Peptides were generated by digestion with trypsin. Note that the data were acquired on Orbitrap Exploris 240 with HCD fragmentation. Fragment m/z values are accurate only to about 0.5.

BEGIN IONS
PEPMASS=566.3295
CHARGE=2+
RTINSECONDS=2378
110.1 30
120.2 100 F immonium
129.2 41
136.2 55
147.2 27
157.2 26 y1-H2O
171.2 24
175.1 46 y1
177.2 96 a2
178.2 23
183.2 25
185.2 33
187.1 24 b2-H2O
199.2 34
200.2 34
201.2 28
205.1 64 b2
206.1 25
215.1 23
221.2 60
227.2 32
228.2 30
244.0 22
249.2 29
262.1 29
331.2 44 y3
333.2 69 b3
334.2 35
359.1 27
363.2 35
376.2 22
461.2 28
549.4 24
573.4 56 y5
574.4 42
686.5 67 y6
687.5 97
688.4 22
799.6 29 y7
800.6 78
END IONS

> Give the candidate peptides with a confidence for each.
GFQIIIEGVR
Probability: 99%